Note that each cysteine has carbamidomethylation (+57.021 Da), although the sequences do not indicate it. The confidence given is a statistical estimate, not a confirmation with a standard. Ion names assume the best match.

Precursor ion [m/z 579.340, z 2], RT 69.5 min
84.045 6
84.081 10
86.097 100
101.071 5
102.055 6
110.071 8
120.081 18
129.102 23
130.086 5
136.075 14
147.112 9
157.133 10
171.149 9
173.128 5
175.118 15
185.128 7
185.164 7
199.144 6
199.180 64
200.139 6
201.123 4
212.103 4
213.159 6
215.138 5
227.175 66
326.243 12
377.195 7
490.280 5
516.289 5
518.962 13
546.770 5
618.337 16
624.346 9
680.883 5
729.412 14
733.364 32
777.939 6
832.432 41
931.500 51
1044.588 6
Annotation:
84.045: Imm-Q-NH3
86.097: Imm-L/I
101.071: Imm-Q
157.133: LA-CO internal
171.149: VV-CO internal
175.118: y1
185.128: LA internal
185.164: LV-CO internal
199.144: VV internal
199.180: a2
213.159: LV internal
227.175: b2
326.243: b3
377.195: y3
490.280: y4
618.337: y5
733.364: y6
832.432: y7
931.500: y8
1044.588: y9
Top candidate: ILVVDQLAMR, 99%
Mods: none
Cleavages seen: 8 of 9
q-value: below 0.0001
Source protein: Protein ROP (100119538, A0A7M7LJ98)
Protein's organism: Nasonia vitripennis
Measured neutral mass: 1156.665 Da
Stretches of unproven order: A8-M9

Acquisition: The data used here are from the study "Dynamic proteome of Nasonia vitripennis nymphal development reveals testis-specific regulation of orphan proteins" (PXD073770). The material is from Nasonia vitripennis. The protease here was trypsin. The spectra were recorded on Q Exactive HF.